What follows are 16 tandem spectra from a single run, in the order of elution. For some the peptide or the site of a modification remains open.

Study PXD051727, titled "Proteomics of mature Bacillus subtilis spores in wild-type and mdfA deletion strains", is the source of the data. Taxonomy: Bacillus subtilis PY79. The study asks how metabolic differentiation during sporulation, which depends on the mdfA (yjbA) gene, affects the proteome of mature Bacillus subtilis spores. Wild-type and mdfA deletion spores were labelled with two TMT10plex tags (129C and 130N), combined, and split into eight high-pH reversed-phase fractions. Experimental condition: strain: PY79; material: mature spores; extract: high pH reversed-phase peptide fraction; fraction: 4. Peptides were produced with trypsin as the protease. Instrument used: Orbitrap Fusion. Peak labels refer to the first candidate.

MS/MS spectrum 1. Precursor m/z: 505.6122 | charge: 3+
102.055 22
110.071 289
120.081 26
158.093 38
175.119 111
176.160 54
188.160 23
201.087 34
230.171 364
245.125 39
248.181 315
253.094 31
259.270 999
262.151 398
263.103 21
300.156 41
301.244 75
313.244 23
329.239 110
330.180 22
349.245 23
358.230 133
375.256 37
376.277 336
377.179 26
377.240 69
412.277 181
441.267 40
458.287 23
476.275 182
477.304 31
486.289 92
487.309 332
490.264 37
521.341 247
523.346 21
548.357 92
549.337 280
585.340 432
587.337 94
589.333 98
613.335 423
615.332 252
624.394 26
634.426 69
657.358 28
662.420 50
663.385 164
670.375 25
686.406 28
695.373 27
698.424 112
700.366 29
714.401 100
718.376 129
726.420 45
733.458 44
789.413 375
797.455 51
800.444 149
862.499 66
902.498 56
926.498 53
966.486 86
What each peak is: 175.119 is y1; 262.151 is y2; 377.179 is y3; 490.264 is y4; 589.333 is y5; 718.376 is y6; 789.413 is y7; 902.498 is y8; 329.239 is b1; 476.275 is b2; 613.335 is b3; 726.420 is b4; 797.455 is b5; 926.498 is b6; 158.093 is y1-NH3; 245.125 is y2-NH3; 700.366 is y6-H2O; 412.277 is b2-CH4SO; 549.337 is b3-CH4SO; 662.420 is b4-CH4SO; 733.458 is b5-CH4SO; 862.499 is b6-CH4SO; 301.244 is a1; 585.340 is a3; 698.424 is a4; 300.156 is int AEV; 102.055 is immonium E; 110.071 is immonium H; 230.171 is tag ion
Candidate peptides:
1) (+229.16)-VM(+15.99)HIAEVLN(+0.98)SR, probability 99%

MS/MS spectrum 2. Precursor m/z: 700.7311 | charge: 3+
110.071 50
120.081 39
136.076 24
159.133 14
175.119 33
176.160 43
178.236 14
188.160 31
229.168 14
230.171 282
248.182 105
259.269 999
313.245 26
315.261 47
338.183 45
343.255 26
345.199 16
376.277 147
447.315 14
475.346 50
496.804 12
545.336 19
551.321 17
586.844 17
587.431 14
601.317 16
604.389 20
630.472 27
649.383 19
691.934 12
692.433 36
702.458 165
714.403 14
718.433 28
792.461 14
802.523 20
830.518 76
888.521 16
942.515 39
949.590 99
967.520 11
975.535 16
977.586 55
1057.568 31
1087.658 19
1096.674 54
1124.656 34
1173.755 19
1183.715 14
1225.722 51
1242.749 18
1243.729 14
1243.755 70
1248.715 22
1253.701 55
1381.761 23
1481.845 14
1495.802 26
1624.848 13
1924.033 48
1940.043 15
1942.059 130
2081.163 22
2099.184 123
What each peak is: 376.277 is y1; 475.346 is y2; 604.389 is y3; 718.433 is y4; 975.535 is y6; 587.431 is b1; 702.458 is b2; 830.518 is b3; 977.586 is b4; 1124.656 is b5; 1253.701 is b6; 1381.761 is b7; 1495.802 is b8; 1624.848 is b9; 802.523 is a3; 949.590 is a4; 2099.184 is precursor; 120.081 is immonium F; 230.171 is tag ion
Candidate peptides:
1) (+229.16)-K(+229.16)DQFFEQNEVK(+229.16) isolated at M+1, probability 99%

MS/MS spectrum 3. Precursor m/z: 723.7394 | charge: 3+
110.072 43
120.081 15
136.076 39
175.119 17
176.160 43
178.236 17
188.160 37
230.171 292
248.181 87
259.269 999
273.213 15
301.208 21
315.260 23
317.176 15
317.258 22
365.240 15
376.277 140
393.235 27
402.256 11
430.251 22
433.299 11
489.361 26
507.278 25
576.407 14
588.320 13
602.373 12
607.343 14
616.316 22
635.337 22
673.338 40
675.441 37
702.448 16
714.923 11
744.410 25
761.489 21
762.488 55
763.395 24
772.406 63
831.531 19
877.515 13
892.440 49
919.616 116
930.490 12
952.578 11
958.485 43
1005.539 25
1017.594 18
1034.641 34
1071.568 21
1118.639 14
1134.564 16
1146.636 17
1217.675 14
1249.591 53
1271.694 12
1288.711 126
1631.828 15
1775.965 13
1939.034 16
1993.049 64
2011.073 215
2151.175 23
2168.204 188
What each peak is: 376.277 is y1; 919.616 is y3; 1034.641 is y4; 1775.965 is y10; 393.235 is b1; 507.278 is b2; 635.337 is b3; 763.395 is b4; 892.440 is b5; 1134.564 is b7; 1249.591 is b8; 365.240 is a1; 607.343 is a3; 2168.204 is precursor; 136.076 is immonium Y; 230.171 is tag ion
Candidate peptides:
1) (+229.16)-YNQQELEDWK(+229.16)K(+229.16) isolated at M+1, probability 99%

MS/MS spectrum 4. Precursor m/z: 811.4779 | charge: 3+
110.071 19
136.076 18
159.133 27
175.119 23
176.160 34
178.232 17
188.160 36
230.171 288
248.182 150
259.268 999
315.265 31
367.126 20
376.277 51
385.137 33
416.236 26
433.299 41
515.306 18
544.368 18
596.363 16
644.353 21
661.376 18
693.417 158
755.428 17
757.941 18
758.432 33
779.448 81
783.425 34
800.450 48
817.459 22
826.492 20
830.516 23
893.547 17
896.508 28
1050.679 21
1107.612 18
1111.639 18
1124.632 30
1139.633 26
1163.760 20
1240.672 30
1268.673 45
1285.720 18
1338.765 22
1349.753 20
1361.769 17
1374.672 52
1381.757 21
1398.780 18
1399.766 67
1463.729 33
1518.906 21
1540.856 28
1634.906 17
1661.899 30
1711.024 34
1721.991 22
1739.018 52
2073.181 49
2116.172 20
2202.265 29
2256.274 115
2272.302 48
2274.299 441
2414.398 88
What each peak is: 376.277 is y1; 433.299 is y2; 596.363 is y3; 693.417 is y4; 1050.679 is y5; 1163.760 is y6; 1518.906 is y9; 416.236 is b2; 515.306 is b3; 644.353 is b4; 800.450 is b5; 1139.633 is b8; 1268.673 is b9; 1381.757 is b10; 1739.018 is b11; 783.425 is b5-NH3; 896.508 is b6-NH3; 1721.991 is b11-NH3; 1111.639 is a8; 1240.672 is a9; 1711.024 is a11; 136.076 is immonium Y; 230.171 is tag ion
Candidate peptides:
1) (+229.16)-GEVERLPEELK(+229.16)PYGK(+229.16) isolated at M+1, probability 99%

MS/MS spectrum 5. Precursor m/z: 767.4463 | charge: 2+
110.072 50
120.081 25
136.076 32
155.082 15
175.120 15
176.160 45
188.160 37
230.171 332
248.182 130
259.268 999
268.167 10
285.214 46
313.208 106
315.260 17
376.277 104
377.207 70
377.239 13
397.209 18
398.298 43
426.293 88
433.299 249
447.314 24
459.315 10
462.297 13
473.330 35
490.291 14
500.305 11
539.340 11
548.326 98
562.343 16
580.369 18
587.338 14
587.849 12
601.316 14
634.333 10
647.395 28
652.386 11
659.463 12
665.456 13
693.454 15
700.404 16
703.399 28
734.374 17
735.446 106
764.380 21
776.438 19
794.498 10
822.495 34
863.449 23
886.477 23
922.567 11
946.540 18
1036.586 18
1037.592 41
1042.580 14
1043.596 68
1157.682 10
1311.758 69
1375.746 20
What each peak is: 376.277 is y1; 433.299 is y2; 548.326 is y3; 647.395 is y4; 776.438 is y5; 946.540 is y7; 1043.596 is y8; 377.207 is b1; 490.291 is b2; 587.338 is b3; 426.293 is b2-CH4SO; 580.369 is b4-CH4SO; 693.454 is b5-CH4SO; 822.495 is b6-CH4SO; 1036.586 is b8-CH4SO; 462.297 is a2; 268.167 is int LPG; 397.209 is int PGLE; 230.171 is tag ion; 1037.592 is b8-CH4SO iso1
Candidate peptides:
1) (+229.16)-M(+15.99)LPGLEVDGK(+229.16) isolated at M+1, probability 99%

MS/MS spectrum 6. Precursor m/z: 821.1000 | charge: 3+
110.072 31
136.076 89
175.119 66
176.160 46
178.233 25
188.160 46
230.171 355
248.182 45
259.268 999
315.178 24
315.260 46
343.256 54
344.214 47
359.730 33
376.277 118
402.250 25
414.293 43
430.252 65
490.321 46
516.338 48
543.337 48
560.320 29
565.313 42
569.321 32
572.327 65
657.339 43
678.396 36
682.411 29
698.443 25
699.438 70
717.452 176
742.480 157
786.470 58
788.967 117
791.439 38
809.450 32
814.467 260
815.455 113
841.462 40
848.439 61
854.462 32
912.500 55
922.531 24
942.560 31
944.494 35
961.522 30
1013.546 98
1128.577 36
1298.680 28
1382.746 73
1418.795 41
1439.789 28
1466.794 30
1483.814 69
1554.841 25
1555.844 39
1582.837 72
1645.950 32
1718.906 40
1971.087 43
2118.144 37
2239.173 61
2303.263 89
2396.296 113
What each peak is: 175.119 is y1; 402.250 is y4; 565.313 is y5; 678.396 is y6; 841.462 is y7; 912.500 is y8; 1013.546 is y9; 1128.577 is y10; 430.252 is b2; 543.337 is b3; 699.438 is b4; 814.467 is b5; 682.411 is b4-NH3; 854.462 is b6-NH3; 1483.814 is b12-CH4SO; 1554.841 is b13-CH4SO; 786.470 is a5; 136.076 is immonium Y; 230.171 is tag ion; 1555.844 is b13-CH4SO iso1
Candidate peptides:
1) (+229.16)-EAIRN(+0.98)GVTM(+15.99)LDTAYIYGIGR isolated at M+2, probability 90%

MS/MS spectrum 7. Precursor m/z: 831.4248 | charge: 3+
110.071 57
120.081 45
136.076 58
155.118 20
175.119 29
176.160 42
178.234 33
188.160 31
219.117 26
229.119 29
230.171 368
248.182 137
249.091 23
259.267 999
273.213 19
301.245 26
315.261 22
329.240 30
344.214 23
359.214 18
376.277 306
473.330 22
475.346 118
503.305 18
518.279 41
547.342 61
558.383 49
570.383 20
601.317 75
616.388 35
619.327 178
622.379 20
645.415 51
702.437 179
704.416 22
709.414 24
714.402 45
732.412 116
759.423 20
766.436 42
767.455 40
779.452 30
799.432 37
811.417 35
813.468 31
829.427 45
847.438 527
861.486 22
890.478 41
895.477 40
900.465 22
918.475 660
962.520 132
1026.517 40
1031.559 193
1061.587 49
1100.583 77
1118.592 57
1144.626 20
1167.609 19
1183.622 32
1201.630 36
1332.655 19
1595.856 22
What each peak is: 376.277 is y1; 344.214 is b1; 518.279 is b3; 619.327 is b4; 732.412 is b5; 847.438 is b6; 918.475 is b7; 1031.559 is b8; 1118.592 is b9; 601.317 is b4-H2O; 714.402 is b5-H2O; 829.427 is b6-H2O; 900.465 is b7-H2O; 1100.583 is b9-H2O; 1201.630 is b10-H2O; 704.416 is a5; 890.478 is a7; 229.119 is int ID; 230.171 is tag ion
Candidate peptides:
1) (+229.16)-NSSTIDALSTMVM(+15.99)EGSMIK(+229.16) isolated at M+3, probability 50%
2) (+229.16)-NSSTIDALSTMVMEGSM(+15.99)IK(+229.16) isolated at M+3, probability 30%
3) (+229.16)-NSSTIDALSTM(+15.99)VMEGSMIK(+229.16) isolated at M+3, probability 5%
Too few site-determining ions to place the modification firmly.

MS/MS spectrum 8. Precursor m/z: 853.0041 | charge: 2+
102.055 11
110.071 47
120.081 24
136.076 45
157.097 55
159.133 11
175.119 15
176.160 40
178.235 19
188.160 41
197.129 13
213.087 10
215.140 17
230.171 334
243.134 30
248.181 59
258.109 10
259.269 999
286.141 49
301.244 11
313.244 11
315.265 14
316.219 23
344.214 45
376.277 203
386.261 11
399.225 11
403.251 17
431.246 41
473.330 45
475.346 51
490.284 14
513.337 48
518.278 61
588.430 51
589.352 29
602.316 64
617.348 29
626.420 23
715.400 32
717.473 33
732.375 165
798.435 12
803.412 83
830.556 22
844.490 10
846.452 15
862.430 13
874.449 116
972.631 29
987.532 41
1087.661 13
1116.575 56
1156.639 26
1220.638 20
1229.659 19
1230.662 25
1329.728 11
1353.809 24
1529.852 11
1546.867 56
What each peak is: 376.277 is y1; 475.346 is y2; 588.430 is y3; 717.473 is y4; 830.556 is y5; 972.631 is y7; 1087.661 is y8; 344.214 is b1; 431.246 is b2; 518.278 is b3; 617.348 is b4; 732.375 is b5; 803.412 is b6; 874.449 is b7; 987.532 is b8; 1116.575 is b9; 1229.659 is b10; 316.219 is a1; 403.251 is a2; 490.284 is a3; 589.352 is a4; 846.452 is a7; 258.109 is int DAA; 286.141 is int VDA; 102.055 is immonium E; 230.171 is tag ion; 1230.662 is b10 iso1
Candidate peptides:
1) (+229.16)-NSSVDAALELVK(+229.16) isolated at M+1, probability 99%

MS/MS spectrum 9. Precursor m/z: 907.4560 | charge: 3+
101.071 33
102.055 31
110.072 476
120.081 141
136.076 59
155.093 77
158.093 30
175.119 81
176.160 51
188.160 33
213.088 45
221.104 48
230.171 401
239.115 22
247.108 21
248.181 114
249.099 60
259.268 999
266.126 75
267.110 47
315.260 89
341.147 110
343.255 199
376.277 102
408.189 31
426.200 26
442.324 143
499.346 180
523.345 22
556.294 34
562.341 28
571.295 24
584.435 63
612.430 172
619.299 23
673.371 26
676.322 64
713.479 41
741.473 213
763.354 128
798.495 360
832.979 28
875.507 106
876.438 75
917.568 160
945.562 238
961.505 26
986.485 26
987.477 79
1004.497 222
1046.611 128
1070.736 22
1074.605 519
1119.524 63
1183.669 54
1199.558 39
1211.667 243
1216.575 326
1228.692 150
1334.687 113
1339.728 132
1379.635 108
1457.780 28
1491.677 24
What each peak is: 175.119 is y1; 619.299 is y5; 676.322 is y6; 763.354 is y7; 876.438 is y8; 1004.497 is y9; 1119.524 is y10; 1216.575 is y11; 1379.635 is y12; 343.255 is b1; 442.324 is b2; 499.346 is b3; 612.430 is b4; 741.473 is b5; 798.495 is b6; 945.562 is b7; 1074.605 is b8; 1211.667 is b9; 1339.728 is b10; 158.093 is y1-NH3; 986.485 is y9-H2O; 987.477 is y9-NH3; 1199.558 is y11-NH3; 315.260 is a1; 584.435 is a4; 713.479 is a5; 917.568 is a7; 1046.611 is a8; 1183.669 is a9; 213.088 is int PD; 239.115 is int EH-CO; 249.099 is int EH-H2O; 266.126 is int HQ; 267.110 is int EH; 341.147 is int PDQ; 101.071 is immonium Q; 102.055 is immonium E; 110.072 is immonium H; 120.081 is immonium F; 136.076 is immonium Y; 230.171 is tag ion
Candidate peptides:
1) (+229.16)-LVGLEGFEHQYPDQLSGGMQQR isolated at M+2, probability 99%

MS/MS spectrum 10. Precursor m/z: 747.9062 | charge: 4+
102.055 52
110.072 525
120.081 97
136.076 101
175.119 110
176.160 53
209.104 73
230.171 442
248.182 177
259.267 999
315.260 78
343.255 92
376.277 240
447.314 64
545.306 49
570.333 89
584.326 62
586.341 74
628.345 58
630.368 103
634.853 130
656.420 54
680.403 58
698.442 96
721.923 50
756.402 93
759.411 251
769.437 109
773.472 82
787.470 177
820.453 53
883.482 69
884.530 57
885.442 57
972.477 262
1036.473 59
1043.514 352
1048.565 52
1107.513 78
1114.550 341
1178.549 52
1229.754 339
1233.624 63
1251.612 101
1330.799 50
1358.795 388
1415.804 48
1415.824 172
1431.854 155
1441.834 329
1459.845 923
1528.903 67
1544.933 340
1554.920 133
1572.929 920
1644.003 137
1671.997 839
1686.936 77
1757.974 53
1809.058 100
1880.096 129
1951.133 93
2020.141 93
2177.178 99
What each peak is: 175.119 is y1; 545.306 is y4; 1036.473 is y8; 1107.513 is y9; 1178.549 is y10; 343.255 is b1; 630.368 is b4; 759.411 is b5; 1229.754 is b7; 1358.795 is b8; 1459.845 is b9; 1572.929 is b10; 1671.997 is b11; 1809.058 is b12; 1880.096 is b13; 1951.133 is b14; 628.345 is y5-CH4SO; 756.402 is y6-CH4SO; 885.442 is y7-CH4SO; 972.477 is y8-CH4SO; 1043.514 is y9-CH4SO; 1114.550 is y10-CH4SO; 1251.612 is y11-CH4SO; 1441.834 is b9-H2O; 1554.920 is b10-H2O; 2020.141 is b15-H2O; 315.260 is a1; 1330.799 is a8; 1431.854 is a9; 1544.933 is a10; 1644.003 is a11; 209.104 is int HA; 102.055 is immonium E; 110.072 is immonium H; 230.171 is tag ion
Candidate peptides:
1) (+229.16)-LTGEELK(+229.16)ETIVHAASEQM(+15.99)EQLR isolated at M+2, probability 99%

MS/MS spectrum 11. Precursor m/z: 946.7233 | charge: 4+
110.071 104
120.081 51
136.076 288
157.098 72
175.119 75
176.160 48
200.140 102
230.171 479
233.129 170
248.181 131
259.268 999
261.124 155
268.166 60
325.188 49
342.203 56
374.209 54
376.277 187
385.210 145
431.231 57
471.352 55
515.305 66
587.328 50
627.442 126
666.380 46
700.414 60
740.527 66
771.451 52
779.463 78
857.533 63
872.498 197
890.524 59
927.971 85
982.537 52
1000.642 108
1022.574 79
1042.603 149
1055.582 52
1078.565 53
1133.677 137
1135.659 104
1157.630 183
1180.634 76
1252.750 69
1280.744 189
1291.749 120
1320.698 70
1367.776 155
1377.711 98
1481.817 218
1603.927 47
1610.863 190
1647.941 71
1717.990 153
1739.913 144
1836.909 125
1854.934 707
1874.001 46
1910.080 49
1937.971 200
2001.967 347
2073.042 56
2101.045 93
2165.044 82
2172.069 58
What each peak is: 175.119 is y1; 587.328 is y5; 700.414 is y6; 771.451 is y7; 872.498 is y8; 1042.603 is y10; 1157.630 is y11; 1320.698 is y12; 1377.711 is y13; 515.305 is b3; 1133.677 is b6; 1280.744 is b7; 1367.776 is b8; 1481.817 is b9; 1610.863 is b10; 1739.913 is b11; 1854.934 is b12; 927.971 is b12(2+); 2001.967 is b13; 2165.044 is b14; 1836.909 is b12-H2O; 1937.971 is b13-CH4SO; 2101.045 is b14-CH4SO; 2172.069 is b15-CH4SO; 1252.750 is a7; 157.098 is int VG; 120.081 is immonium F; 136.076 is immonium Y; 230.171 is tag ion
Candidate peptides:
1) (+229.16)-VADK(+229.16)FNFSNEEDM(+15.99)YAAVGYN(+0.98)GITALQVANR isolated at M+1, probability 90%

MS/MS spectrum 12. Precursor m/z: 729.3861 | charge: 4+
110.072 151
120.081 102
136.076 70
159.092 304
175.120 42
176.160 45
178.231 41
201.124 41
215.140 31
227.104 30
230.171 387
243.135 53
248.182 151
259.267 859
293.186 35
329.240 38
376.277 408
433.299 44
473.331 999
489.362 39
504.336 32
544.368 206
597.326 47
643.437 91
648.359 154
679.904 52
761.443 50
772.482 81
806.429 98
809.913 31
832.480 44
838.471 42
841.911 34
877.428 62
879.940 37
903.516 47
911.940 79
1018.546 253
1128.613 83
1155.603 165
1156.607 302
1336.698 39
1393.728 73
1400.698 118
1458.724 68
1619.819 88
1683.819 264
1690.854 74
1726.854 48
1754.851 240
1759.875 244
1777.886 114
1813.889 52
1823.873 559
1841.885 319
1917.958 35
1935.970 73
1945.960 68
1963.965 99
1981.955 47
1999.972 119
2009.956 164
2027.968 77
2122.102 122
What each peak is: 376.277 is y1; 473.331 is y2; 544.368 is y3; 643.437 is y4; 772.482 is y5; 329.240 is b1; 648.359 is b4; 761.443 is b5; 832.480 is b6; 903.516 is b7; 1018.546 is b8; 1155.603 is b9; 841.911 is b14(2+); 877.428 is b15(2+); 911.940 is b16-H2O(2+); 110.072 is immonium H; 120.081 is immonium F; 159.092 is immonium W; 230.171 is tag ion; 1156.607 is b9 iso1
Candidate peptides:
1) (+229.16)-VGFDIAADHPM(+15.99)GPEASWLEVAPK(+229.16) isolated at M+3, probability 98%

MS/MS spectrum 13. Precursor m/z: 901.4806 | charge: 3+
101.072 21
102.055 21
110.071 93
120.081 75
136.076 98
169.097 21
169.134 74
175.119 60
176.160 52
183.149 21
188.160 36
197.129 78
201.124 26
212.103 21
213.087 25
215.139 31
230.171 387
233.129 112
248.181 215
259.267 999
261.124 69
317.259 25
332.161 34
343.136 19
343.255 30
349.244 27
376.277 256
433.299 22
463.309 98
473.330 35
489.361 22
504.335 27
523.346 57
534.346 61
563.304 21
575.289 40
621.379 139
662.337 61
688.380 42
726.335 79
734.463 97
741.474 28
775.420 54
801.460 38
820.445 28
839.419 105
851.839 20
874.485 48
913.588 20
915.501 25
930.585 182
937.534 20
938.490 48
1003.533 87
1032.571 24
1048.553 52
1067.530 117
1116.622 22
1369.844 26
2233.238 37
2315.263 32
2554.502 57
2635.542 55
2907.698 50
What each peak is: 376.277 is y1; 463.309 is y2; 534.346 is y3; 621.379 is y4; 734.463 is y5; 930.585 is y7; 726.335 is b4; 839.419 is b5; 938.490 is b6; 1067.530 is b7; 662.337 is b4-CH4SO; 775.420 is b5-CH4SO; 874.485 is b6-CH4SO; 1003.533 is b7-CH4SO; 1116.622 is b8-CH4SO; 349.244 is a1; 332.161 is int PYA; 102.055 is immonium E; 120.081 is immonium F; 136.076 is immonium Y; 230.171 is tag ion
Candidate peptides:
1) (+229.16)-FM(+15.99)SDLVEIGSDPYAPVISASK(+229.16) isolated at M+2, probability 99%

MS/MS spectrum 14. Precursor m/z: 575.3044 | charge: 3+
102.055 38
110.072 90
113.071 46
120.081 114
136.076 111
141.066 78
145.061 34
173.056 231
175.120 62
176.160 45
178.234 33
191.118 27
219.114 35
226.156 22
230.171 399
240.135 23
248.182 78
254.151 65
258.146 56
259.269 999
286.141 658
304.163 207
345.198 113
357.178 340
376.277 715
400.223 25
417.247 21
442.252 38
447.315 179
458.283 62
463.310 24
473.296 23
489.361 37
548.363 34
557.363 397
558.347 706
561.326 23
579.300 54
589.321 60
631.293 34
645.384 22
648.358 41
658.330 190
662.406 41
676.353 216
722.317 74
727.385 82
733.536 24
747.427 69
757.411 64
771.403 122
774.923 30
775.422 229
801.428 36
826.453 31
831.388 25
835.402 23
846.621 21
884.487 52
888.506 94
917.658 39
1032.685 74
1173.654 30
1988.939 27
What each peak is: 175.120 is y1; 304.163 is y2; 722.317 is y6; 835.402 is y7; 345.198 is b1; 442.252 is b2; 589.321 is b3; 676.353 is b4; 775.422 is b5; 888.506 is b6; 771.403 is y7-CH4SO; 884.487 is y8-CH4SO; 757.411 is b5-H2O; 561.326 is a3; 648.358 is a4; 747.427 is a5; 102.055 is immonium E; 120.081 is immonium F; 230.171 is tag ion
Candidate peptides:
1) (+229.16)-DPFSVLIM(+15.99)GVDER isolated at M+1, probability 99%

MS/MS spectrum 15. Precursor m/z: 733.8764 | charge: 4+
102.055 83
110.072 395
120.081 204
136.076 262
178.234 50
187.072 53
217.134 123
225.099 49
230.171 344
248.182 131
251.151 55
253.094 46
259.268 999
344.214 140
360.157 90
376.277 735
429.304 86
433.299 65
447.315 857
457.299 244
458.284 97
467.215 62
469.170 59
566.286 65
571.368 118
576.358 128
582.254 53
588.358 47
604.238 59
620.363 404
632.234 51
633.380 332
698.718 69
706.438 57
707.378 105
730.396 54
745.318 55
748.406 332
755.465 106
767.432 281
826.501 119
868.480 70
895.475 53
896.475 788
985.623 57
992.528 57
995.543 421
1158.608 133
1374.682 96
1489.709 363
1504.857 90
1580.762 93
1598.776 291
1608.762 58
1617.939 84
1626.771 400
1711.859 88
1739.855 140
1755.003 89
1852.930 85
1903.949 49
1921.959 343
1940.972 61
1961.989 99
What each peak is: 376.277 is y1; 447.315 is y2; 576.358 is y3; 633.380 is y4; 748.406 is y5; 895.475 is y6; 992.528 is y7; 344.214 is b1; 457.299 is b2; 620.363 is b3; 767.432 is b4; 896.475 is b5; 995.543 is b6; 1158.608 is b7; 1374.682 is b9; 1489.709 is b10; 1626.771 is b11; 1739.855 is b12; 1852.930 is b13; 730.396 is y5-H2O; 1608.762 is b11-H2O; 1921.959 is b14-H2O; 429.304 is a2; 868.480 is a5; 1598.776 is a11; 1711.859 is a12; 187.072 is int GE; 225.099 is int DH-CO; 251.151 is int HL; 253.094 is int DH; 360.157 is int PFD; 469.170 is int TDDH; 102.055 is immonium E; 110.072 is immonium H; 120.081 is immonium F; 136.076 is immonium Y; 230.171 is tag ion
Candidate peptides:
1) (+229.16)-NIYFEVYTDDHLLSPFDGEAK(+229.16) isolated at M+1, probability 99%

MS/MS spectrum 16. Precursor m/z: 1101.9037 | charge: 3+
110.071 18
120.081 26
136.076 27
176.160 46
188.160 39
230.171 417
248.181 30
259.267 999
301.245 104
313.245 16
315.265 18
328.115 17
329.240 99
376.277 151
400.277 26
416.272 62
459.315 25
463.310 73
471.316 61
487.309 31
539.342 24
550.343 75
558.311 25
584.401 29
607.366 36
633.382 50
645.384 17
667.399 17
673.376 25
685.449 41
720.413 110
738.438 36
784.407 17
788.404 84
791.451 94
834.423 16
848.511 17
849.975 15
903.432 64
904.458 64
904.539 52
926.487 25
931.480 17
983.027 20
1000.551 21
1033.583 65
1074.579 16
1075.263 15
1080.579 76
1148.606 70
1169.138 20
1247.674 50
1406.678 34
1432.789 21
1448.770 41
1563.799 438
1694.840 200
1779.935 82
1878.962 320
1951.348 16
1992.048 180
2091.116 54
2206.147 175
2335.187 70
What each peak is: 376.277 is y1; 463.310 is y2; 550.343 is y3; 784.407 is y5; 329.240 is b1; 416.272 is b2; 487.309 is b3; 673.376 is b5; 788.404 is b6; 903.432 is b7; 1448.770 is b10; 1563.799 is b11; 1694.840 is b12; 904.458 is b13(2+); 1878.962 is b14; 1992.048 is b15; 2091.116 is b16; 2206.147 is b17; 2335.187 is b18; 633.382 is y4-CH4SO; 720.413 is y5-CH4SO; 791.451 is y6-CH4SO; 904.539 is y7-CH4SO; 1033.583 is y8-CH4SO; 1148.606 is y9-CH4SO; 1247.674 is y10-CH4SO; 931.480 is b14-NH3(2+); 301.245 is a1; 459.315 is a3; 645.384 is a5; 230.171 is tag ion
Candidate peptides:
1) (+229.16)-VSAGEDDTSK(+229.16)DMLALVDELASM(+15.99)SSK(+229.16) isolated at M+1, probability 99%